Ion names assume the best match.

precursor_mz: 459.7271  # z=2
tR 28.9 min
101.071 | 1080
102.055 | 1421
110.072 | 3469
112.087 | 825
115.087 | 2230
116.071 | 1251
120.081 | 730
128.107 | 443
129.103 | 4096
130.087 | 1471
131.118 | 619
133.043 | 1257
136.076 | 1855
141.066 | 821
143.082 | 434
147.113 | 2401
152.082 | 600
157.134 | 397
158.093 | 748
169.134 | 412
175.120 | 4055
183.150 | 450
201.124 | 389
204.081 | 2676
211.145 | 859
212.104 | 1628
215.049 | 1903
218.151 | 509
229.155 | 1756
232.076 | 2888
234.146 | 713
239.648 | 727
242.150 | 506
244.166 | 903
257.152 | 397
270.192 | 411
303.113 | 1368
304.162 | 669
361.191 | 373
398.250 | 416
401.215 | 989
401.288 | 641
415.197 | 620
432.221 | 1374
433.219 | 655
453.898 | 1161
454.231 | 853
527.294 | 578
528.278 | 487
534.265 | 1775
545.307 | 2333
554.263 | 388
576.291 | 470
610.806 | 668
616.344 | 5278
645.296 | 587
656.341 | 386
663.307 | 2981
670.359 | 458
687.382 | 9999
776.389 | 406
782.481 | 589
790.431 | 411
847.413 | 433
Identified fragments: y(1) +R = 175.120; y(2) +E = 304.162; y(3) +Q = 432.221; y(4) +L = 545.307; y(5) +A = 616.344; y(6) +A = 687.382; y(7) +C(+57.02) = 847.413; b(2) +AC(+57.02) = 232.076; b(3) +A = 303.113; y(1)-NH3 = 158.093; y(3)-NH3 = 415.197; y(4)-H2O = 527.294; y(4)-NH3 = 528.278; y(6)-NH3 = 670.359; a(2) = 204.081; internal-AA-CO = 115.087; internal-AA = 143.082; internal-LQ = 242.150; imm. Q = 101.071; imm. E = 102.055; imm. R-NH3 = 112.087; imm. C(cam) = 133.043
Call: AC(+57.02)AALQER
Confidence in the match: almost certain
Chemical formula: C36H63N13O13S
Calculated mass: 917.4389 Da
Mass error: +0.8 ppm
Backbone bonds with an ion: 7 of 7
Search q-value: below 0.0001
Precursor neutral mass: 917.440 Da

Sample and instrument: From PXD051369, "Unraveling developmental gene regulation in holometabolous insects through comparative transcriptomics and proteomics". Sample source (organism): Bombyx mori. Recorded for this sample: material: whole animal; time: pupa, day 3 post-pupation; stage: pupa. The peptides come from proteins digested with trypsin. For these measurements the instrument was Orbitrap Exploris 480 and fragmentation was done by HCD.